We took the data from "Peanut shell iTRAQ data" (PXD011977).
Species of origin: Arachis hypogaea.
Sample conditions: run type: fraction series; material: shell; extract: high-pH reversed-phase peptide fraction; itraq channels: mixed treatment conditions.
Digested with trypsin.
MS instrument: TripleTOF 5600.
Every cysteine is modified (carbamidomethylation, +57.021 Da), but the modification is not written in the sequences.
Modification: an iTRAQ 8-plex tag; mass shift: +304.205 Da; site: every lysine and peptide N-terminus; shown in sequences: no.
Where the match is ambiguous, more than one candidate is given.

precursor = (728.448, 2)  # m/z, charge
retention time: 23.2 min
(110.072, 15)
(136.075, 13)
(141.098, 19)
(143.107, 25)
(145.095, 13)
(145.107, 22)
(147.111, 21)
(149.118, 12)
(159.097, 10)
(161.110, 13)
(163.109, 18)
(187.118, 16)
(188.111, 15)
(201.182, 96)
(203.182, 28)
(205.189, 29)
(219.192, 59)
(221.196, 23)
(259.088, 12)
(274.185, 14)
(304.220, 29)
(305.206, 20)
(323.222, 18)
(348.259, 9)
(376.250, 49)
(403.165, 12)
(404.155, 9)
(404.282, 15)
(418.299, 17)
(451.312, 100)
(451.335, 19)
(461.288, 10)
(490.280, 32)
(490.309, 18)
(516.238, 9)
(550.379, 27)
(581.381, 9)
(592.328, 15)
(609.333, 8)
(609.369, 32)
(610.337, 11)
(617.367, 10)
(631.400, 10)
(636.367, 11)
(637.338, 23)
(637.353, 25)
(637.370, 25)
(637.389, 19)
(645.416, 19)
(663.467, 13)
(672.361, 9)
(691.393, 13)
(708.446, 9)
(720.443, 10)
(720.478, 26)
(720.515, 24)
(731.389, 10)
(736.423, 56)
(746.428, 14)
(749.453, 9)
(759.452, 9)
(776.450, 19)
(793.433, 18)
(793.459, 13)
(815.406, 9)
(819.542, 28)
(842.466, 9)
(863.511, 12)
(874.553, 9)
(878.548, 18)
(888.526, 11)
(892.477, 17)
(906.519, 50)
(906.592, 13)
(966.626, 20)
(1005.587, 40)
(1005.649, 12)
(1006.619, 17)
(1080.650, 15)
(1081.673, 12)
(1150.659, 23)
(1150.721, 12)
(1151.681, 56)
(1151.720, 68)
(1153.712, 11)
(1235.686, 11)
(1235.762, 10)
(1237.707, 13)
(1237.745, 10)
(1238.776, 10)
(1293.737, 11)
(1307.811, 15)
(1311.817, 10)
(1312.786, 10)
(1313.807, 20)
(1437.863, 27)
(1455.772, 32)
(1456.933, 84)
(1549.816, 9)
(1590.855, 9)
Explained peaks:
451.312 y1
736.423 b4
906.519 b6
376.250 b1
1005.587 b7
490.280 b2
609.369 a3
819.542 y5
550.379 y2
720.478 y4
637.353 b3
305.206 whole tag
966.626 y6
1080.650 y7
663.467 y3
793.459 b5
888.526 b6-H2O
348.259 a1
Candidates:
1. ANFVGLVK: firm
Mods: only the fixed ones; Formula: C54[13C]14H114N16[15N]2O16; Theoretical neutral mass: 1454.9071 Da; Matched intensity: 27%; Backbone bonds with an ion: 7 of 7; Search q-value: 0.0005; Order not fixed by the main ion series: none